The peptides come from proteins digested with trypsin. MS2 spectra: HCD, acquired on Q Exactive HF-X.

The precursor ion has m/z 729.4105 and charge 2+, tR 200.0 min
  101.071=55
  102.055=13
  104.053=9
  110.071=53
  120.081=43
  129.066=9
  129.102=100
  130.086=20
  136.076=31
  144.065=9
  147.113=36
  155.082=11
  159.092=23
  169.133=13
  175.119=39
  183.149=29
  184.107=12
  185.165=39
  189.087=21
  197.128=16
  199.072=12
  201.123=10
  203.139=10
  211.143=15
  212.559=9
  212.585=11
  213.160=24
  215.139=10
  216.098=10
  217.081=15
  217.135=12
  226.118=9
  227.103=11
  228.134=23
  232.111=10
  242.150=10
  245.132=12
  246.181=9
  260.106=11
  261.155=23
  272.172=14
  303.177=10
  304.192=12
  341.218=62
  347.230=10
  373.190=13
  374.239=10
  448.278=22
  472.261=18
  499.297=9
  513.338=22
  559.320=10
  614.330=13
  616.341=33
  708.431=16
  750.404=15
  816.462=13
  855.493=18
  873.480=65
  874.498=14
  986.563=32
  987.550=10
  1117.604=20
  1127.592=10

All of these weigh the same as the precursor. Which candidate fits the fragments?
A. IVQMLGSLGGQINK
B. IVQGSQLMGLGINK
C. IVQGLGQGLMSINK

IVQMLGSLGGQINK, listed as A. Tally of matched b and y ions: 12 for A, 6 for B and 6 for C.

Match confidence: 99%
Identified fragments: y1 147.113 | y2 261.155 | y3 374.239 | y5 559.320 | y6 616.341 | y8 816.462 | y9 873.480 | y10 986.563 | y11 1117.604 | b2 213.160 | b3 341.218 | b4 472.261 | y1-H2O 129.102 | y1-NH3 130.086 | y12-H2O(2+) 614.330 | a2 185.165 | int(LGG) 228.134 | int(QML) 373.190 | imm. Q 101.071 | imm. M 104.053